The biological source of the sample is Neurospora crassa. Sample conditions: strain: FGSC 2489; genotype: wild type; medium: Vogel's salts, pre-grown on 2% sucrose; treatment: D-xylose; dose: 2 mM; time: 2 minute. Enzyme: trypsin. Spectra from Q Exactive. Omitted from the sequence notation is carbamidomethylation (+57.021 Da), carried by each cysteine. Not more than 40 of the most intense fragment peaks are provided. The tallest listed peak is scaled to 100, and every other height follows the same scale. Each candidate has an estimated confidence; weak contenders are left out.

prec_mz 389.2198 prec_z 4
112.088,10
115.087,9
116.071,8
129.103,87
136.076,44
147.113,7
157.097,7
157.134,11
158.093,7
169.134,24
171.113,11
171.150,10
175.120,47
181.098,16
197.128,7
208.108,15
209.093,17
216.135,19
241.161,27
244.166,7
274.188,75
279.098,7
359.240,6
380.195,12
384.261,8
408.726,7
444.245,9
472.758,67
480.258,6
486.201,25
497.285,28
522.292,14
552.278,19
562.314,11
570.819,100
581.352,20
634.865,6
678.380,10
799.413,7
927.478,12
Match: TPSKPVGAYRPPGAR 99%
Mods: none; Theoretical neutral mass: 1552.8474 Da; Error: +1.7 ppm; Backbone bonds with an ion: 9 of 14; Observed mass: 1552.850 Da; Order not shown by the fragments: T1-P2, Y9-R10, P11-A14
Peak annotations: R-17 immonium 112.088 | VG-28 internal 129.103 | Y immonium 136.076 | VG internal 157.097 | y1-17 158.093 | PV-28 internal 169.134 | a2 171.113 | y1 175.120 | b2-18 181.098 | PV internal 197.128 | SK internal 216.135 | y7^2 408.726 | y8^2 444.245 | y9^2 472.758 | y5-17 480.258 | y5 497.285 | y10^2 522.292 | y11^2 570.819 | y12^2 634.865 | y13^2 678.380 | y7-17 799.413 | y9-17 927.478